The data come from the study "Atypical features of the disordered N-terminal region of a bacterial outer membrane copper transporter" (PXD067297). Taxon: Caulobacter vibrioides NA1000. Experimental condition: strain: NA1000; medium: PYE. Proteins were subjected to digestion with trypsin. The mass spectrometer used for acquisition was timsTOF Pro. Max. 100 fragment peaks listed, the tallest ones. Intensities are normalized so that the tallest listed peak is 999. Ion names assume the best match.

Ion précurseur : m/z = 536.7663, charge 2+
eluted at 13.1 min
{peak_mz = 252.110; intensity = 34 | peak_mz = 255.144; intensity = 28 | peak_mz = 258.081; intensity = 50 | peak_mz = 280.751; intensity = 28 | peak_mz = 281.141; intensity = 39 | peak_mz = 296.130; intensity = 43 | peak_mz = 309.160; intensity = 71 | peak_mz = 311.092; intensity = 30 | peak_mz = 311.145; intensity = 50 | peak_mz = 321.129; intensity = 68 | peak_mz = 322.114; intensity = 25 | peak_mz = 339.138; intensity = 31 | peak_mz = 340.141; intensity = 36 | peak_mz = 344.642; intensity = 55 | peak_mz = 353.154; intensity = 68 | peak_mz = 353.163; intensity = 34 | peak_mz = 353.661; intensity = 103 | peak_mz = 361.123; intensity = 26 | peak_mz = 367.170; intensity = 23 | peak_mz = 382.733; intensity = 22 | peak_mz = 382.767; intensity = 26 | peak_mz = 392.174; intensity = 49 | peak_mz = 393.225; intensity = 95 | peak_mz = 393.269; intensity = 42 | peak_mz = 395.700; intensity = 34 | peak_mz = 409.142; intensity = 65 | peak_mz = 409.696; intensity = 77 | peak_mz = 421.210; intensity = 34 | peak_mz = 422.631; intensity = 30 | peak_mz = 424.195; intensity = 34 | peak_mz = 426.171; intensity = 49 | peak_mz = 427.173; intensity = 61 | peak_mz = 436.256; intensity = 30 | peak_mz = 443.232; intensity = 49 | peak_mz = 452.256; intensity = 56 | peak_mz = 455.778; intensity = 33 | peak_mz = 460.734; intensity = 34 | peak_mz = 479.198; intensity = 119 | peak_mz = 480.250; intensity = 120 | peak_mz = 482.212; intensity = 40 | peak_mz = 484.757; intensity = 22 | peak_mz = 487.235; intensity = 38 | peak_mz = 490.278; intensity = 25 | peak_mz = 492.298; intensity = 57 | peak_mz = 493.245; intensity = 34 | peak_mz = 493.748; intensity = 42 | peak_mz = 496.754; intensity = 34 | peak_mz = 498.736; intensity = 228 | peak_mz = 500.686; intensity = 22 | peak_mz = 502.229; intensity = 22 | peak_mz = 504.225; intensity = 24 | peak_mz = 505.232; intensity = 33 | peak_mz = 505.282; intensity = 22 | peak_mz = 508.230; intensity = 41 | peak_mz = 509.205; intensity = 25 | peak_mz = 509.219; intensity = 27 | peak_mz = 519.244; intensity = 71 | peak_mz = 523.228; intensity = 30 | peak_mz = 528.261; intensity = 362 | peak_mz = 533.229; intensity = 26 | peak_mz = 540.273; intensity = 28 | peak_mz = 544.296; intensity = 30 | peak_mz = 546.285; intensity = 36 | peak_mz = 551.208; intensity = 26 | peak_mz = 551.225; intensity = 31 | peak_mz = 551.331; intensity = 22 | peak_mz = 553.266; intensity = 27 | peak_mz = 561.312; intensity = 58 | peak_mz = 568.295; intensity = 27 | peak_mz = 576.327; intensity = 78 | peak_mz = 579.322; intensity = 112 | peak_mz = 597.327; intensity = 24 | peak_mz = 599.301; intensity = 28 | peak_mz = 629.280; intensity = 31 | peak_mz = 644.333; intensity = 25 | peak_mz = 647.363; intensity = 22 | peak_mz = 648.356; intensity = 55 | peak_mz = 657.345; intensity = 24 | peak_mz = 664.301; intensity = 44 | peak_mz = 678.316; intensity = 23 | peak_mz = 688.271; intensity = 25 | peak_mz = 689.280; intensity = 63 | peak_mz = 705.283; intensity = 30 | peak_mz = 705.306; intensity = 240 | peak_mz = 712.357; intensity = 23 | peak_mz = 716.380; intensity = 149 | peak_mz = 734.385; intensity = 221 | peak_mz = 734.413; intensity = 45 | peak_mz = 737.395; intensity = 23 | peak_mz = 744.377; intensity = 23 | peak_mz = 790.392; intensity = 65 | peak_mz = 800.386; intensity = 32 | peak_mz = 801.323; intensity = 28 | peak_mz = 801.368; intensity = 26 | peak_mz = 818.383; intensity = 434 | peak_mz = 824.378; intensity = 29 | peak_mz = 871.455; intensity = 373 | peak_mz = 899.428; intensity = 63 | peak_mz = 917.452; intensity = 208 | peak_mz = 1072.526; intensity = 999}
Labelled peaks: {"y(2) +VH": 255.144, "y(4) +HL": 505.282, "y(5) +A": 576.327, "y(6) +A": 647.363, "y(7) +S": 734.385, "y(8) +H": 871.455, "y(9)^2+ +N": 493.245, "b(3) +SNH": 339.138, "b(4) +S": 426.171, "b(7) +AAH": 705.306, "b(7)^2+": 353.154, "b(8) +L": 818.383, "b(8)^2+": 409.696, "b(9) +V": 917.452, "y(7)-H2O": 716.380, "b(3)-H2O": 321.129, "b(3)-NH3": 322.114, "b(4)-NH3": 409.142, "b(5)-H2O": 479.198, "b(6)-NH3": 551.225, "b(7)-NH3": 688.271, "b(7)-NH3^2+": 344.642, "b(8)-H2O": 800.386, "b(8)-NH3": 801.368, "b(9)-H2O": 899.428, "a(3)": 311.145, "a(8)": 790.392, "parent-NH3^2+": 528.261, "parent": 1072.526, "int(HSAA)": 367.170, "int(AAHL)": 393.225}
Suggested sequence: SNHSAAHLVH
Match probability: 99%
Modifications: none
Molecular formula: C45H69N17O14
Mass error: -2.7 ppm
Share of listed intensity explained: 59%
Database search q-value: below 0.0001
Protein match: Alanine--tRNA ligase (alaS, Q9A5C1)
Location: 561-570
Species: Caulobacter vibrioides
Order not fixed by the main ion series: none